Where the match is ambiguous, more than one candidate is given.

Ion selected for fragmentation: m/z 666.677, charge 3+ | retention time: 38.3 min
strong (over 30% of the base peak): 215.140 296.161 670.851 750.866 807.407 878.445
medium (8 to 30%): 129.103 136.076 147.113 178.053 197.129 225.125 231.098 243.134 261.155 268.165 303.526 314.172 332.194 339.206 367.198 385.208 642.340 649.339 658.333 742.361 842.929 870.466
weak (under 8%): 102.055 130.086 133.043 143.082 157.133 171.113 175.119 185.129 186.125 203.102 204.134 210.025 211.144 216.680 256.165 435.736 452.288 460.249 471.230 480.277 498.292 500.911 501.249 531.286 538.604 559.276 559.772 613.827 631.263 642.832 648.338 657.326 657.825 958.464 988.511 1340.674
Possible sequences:
1. ELAAIC[Carbamidomethyl]GGGGGGKPELAQAGGK, probability 65%
2. EIAAIC[Carbamidomethyl]GGGGGGKPELAQAGGK, probability 30%
The sequence fits with Ile and with Leu.
Observed mass: 1997.009 Da
Assignments (first sequence): 147.11: y1 +K; 204.13: y2 +G; 261.16: y3 +G; 332.19: y4 +A; 460.25: y5 +Q; 531.29: y6 +A; 870.47: y9 +PEL; 435.74: y9^2; 613.83: y14^2; 642.34: y15^2 +G; 1340.67: y16 +G; 670.85: y16^2; 750.87: y17^2 +C[Carbamidomethyl]; 807.41: y18^2 +I; 842.93: y19^2 +A; 878.45: y20^2 +A; 243.13: b2 +EL; 314.17: b3 +A; 385.21: b4 +A; 498.29: b5 +I; 658.33: b6 +C[Carbamidomethyl]; 129.10: y1-H2O; 130.09: y1-NH3; 186.13: y2-H2O; 742.36: y17-NH3^2; 225.13: b2-H2O; 296.16: b3-H2O; 367.20: b4-H2O; 480.28: b5-H2O; 102.06: a1; 215.14: a2; 143.08: AA internal; 157.13: LA-CO internal; 185.13: LA internal; 256.17: LAA internal; 133.04: Imm-C(cam)

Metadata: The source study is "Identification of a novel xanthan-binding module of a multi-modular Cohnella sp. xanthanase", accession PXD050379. The specimen is from Cohnella sp. Sample conditions: strain: 56 VKM B-36720; genome: JAZDQE000000000; material: culture supernatant (secretome); extract: in-gel tryptic digest. Enzyme: trypsin. Mass spectrometer Q Exactive HF, fragmentation HCD.